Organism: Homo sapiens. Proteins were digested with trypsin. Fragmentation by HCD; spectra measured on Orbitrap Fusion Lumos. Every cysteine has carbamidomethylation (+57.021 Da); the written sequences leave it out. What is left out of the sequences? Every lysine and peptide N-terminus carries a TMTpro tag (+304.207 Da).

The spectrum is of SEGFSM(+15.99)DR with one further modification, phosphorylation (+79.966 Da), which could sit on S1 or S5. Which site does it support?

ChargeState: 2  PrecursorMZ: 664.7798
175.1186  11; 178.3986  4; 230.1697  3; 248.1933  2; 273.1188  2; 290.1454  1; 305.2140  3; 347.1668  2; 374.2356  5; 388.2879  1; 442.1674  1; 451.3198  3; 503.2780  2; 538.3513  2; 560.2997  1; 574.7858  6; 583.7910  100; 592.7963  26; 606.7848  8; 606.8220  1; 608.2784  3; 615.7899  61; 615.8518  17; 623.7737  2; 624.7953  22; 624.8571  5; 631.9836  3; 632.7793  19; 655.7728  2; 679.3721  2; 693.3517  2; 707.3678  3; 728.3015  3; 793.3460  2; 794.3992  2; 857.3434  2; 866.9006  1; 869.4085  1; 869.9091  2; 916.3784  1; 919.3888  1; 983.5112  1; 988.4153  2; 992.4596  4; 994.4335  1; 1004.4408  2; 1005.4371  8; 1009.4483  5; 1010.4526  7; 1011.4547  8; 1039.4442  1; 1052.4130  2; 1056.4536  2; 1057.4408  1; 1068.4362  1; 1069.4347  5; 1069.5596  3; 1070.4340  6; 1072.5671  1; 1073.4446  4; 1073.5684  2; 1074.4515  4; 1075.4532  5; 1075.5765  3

Placement on S1 fits y6 at 728.3015 and y7 at 857.3434; placement on S5 does not. The location is S1: S(+79.97)EGFSM(+15.99)DR.

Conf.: confident, 99%
Peak identities: y1 at 175.1186 | y2-17 at 273.1188 | y2 at 290.1454 | cleaved tag at 305.2140 | b2-98 at 503.2780 | b3-98 at 560.2997 | parent-98^2 at 615.7899 | parent-64^2 at 632.7793 | parent-18^2 at 655.7728 | b4-98 at 707.3678 | y6 at 728.3015 | y7-64 at 793.3460 | b5-98 at 794.3992 | y7 at 857.3434 | b7-98 at 1056.4536